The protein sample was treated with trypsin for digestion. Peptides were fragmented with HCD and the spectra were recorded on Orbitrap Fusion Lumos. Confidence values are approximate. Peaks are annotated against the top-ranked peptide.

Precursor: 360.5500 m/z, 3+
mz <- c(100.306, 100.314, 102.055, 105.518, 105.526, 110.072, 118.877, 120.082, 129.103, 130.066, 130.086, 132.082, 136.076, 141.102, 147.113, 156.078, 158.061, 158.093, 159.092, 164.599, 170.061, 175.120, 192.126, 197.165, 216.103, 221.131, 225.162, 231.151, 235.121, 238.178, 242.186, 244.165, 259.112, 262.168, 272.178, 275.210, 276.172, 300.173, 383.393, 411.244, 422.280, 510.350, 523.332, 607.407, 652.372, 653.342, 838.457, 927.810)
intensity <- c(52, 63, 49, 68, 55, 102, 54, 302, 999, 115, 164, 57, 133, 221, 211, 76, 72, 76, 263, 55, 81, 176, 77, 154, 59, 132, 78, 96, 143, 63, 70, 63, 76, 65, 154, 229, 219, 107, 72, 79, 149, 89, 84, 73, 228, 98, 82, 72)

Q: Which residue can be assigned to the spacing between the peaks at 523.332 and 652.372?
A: Measured gap 129.040 versus residue mass 129.043: a match to glutamate (E).

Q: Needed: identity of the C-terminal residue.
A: Residue: lysine (K).

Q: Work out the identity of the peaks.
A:
m/z 102.06: imm(E)
m/z 120.08: imm(F)
m/z 129.10: y(1)-H2O
m/z 130.09: y(1)-NH3
m/z 147.11: y(1)
m/z 159.09: imm(W)
m/z 225.16: b(2)-NH3
m/z 242.19: b(2)
m/z 262.17: y(4) 2+
m/z 275.21: y(2)
m/z 411.24: b(3)-NH3
m/z 422.28: y(3)
m/z 523.33: y(4)
m/z 652.37: y(5)
m/z 838.46: y(6)

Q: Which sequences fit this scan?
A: KLWETFKK (prob. 0.99)

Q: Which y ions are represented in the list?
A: y1, y2, y3, y4, y5 and y6.

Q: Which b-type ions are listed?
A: b2.